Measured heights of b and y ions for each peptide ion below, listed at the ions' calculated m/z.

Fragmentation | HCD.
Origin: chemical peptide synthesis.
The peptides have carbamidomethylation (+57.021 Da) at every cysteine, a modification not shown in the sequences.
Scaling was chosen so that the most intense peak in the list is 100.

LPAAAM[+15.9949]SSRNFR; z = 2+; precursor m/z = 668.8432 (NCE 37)
(175.119 100) <y1>
(211.144 63) <b2>
(282.181 74) <b3>
(322.187 11) <y2>
(353.218 38) <b4>
(383.701 13) <y6++>
(424.255 20) <b5>
(436.230 22) <y3>
(571.291 26) <b6>
(612.301 21) <y11++>
(766.395 22) <y6>

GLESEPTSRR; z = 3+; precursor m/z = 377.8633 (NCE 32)
(171.113 24) <b2>
(175.119 34) <y1>
(209.630 2) <y3++>
(260.154 2) <y4++>
(308.680 100) <y5++>
(331.220 1) <y2>
(373.201 10) <y6++>
(416.717 67) <y7++>
(418.252 3) <y3>
(481.239 100) <y8++>
(519.300 4) <y4>
(537.781 1) <y9++>
(616.353 18) <y5>
(745.395 1) <y6>
(832.427 1) <y7>

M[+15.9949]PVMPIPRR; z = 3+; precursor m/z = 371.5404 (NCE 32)
(175.119 60) <y1>
(214.640 19) <y3++>
(245.095 2) <b2>
(271.182 5) <y4++>
(319.708 100) <y5++>
(344.164 3) <b3>
(385.229 50) <y6++>
(428.273 54) <y3>
(434.763 29) <y7++>
(483.289 33) <y8++>
(541.357 4) <y4>
(638.410 29) <y5>
(769.450 6) <y6>
(868.519 2) <y7>

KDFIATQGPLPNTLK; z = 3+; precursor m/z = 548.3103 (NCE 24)
(147.113 3) <y1>
(244.129 4) <b2>
(260.197 1) <y2>
(286.674 12) <y5++>
(288.163 1) <b5++>
(338.687 8) <b6++>
(361.245 1) <y3>
(391.198 3) <b3>
(391.742 43) <y7++>
(402.716 4) <b7++>
(420.253 28) <y8++>
(431.227 22) <b8++>
(475.287 13) <y4>
(479.753 3) <b9++>
(484.282 6) <y9++>
(504.282 20) <b4>
(534.806 3) <y10++>
(536.295 4) <b10++>
(570.325 1) <y11++>
(572.340 100) <y5>
(575.319 36) <b5>
(676.366 23) <b6>
(685.424 12) <y6>
(692.367 1) <b13++>
(782.477 69) <y7>
(804.425 18) <b7>
(839.499 86) <y8>
(861.446 29) <b8>
(967.557 3) <y9>
(1071.583 3) <b10>

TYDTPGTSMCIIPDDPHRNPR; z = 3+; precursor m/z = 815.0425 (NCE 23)
(175.119 1) <y1>
(265.118 20) <b2>
(380.145 17) <b3>
(388.717 6) <y6++>
(481.193 31) <b4>
(552.271 7) <y9++>
(578.246 1) <b5>
(608.813 1) <y10++>
(745.370 2) <y12++>
(776.427 5) <y6>
(810.890 3) <y13++>
(854.406 6) <y14++>
(904.930 3) <y15++>
(933.441 9) <y16++>
(981.967 100) <y17++>
(1032.491 13) <y18++>
(1090.005 42) <y19++>

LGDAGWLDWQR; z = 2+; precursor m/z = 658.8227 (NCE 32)
(171.113 22) <b2>
(175.119 21) <y1>
(286.140 77) <b3>
(303.178 14) <y2>
(357.177 10) <b4>
(359.188 1) <y5++>
(414.198 8) <b5>
(452.227 2) <y6++>
(480.738 1) <y7++>
(489.257 66) <y3>
(516.257 1) <y8++>
(600.278 10) <b6>
(604.284 63) <y4>
(717.368 100) <y5>
(828.389 2) <b8>
(903.447 45) <y6>
(960.469 91) <y7>
(1014.468 1) <b9>
(1031.506 32) <y8>
(1146.533 17) <y9>
(1203.554 31) <y10>

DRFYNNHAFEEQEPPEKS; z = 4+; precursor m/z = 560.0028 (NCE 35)
(106.050 21) <y1>
(230.624 3) <y4++>
(234.145 20) <y2>
(272.135 3) <b2>
(279.150 58) <y5++>
(363.187 5) <y3>
(419.204 2) <b3>
(460.240 42) <y4>
(474.210 47) <b7++>
(475.206 8) <b11+++>
(509.728 67) <b8++>
(557.293 100) <y5>
(582.267 3) <b4>
(583.262 42) <b9++>
(647.784 50) <b10++>
(686.336 2) <y6>
(696.310 3) <b5>
(712.305 42) <b11++>
(714.326 2) <y12++>
(776.334 15) <b12++>
(810.353 13) <b6>
(840.856 3) <b13++>
(947.412 7) <b7>
(1018.449 7) <b8>

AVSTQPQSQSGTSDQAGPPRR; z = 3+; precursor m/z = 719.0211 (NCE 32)
(171.113 10) <b2>
(175.119 2) <y1>
(258.145 3) <b3>
(263.166 1) <y4++>
(291.677 1) <y5++>
(327.196 1) <y6++>
(359.193 1) <b4>
(391.225 2) <y7++>
(487.251 2) <b5>
(492.254 1) <y9++>
(525.326 1) <y4>
(542.778 1) <y10++>
(571.289 2) <y11++>
(582.347 1) <y5>
(614.805 4) <y12++>
(653.384 1) <y6>
(678.834 2) <y13++>
(722.350 7) <y14++>
(781.443 6) <y7>
(786.380 3) <y15++>
(834.906 100) <y16++>
(898.935 6) <y17++>
(949.459 5) <y18++>
(992.975 23) <y19++>
(1042.509 1) <y20++>
(1141.571 1) <y11>
(1228.603 1) <y12>

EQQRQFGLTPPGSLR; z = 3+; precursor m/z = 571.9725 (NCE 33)
(175.119 5) <y1>
(258.108 2) <b2>
(265.158 14) <y5++>
(288.203 1) <y2>
(313.685 62) <y6++>
(335.667 1) <b5++>
(364.208 2) <y7++>
(375.235 1) <y3>
(409.201 1) <b6++>
(432.257 7) <y4>
(437.712 4) <b7++>
(494.254 2) <b8++>
(529.309 67) <y5>
(542.268 3) <b4>
(544.778 2) <b9++>
(593.304 1) <b10++>
(626.362 100) <y6>
(664.875 2) <y12++>
(670.327 4) <b5>
(727.410 16) <y7>
(728.905 7) <y13++>
(792.934 1) <y14++>
(817.395 3) <b6>
(874.417 15) <b7>
(897.515 4) <y9>
(987.501 10) <b8>
(1088.548 10) <b9>
(1172.642 1) <y11>

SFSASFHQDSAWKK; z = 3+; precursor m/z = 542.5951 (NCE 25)
(147.113 1) <y1>
(235.108 11) <b2>
(275.208 1) <y2>
(310.182 1) <y5++>
(322.140 2) <b3>
(461.287 1) <y3>
(500.254 2) <y8++>
(573.788 2) <y9++>
(617.304 9) <y10++>
(619.356 1) <y5>
(652.823 11) <y11++>
(696.339 100) <y12++>
(734.383 1) <y6>
(769.873 3) <y13++>
(862.442 1) <y7>
(999.501 1) <y8>

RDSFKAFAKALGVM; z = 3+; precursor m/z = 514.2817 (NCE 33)
(150.058 100) <y1>
(249.127 10) <y2>
(272.135 6) <b2>
(306.148 1) <y3>
(317.669 4) <b5++>
(353.188 32) <b6++>
(359.167 8) <b3>
(426.722 8) <b7++>
(462.240 6) <b8++>
(490.269 1) <y5>
(506.236 40) <b4>
(518.305 2) <y10++>
(526.288 16) <b9++>
(561.806 20) <b10++>
(618.348 21) <b11++>
(618.364 21) <y6>
(634.331 28) <b5>
(646.859 49) <b12++>
(689.401 10) <y7>
(696.393 44) <b13++>
(705.368 11) <b6>
(836.470 7) <y8>
(852.436 4) <b7>
(907.507 5) <y9>
(923.473 7) <b8>
(1051.568 4) <b9>
(1122.605 1) <b10>
(1235.690 1) <b11>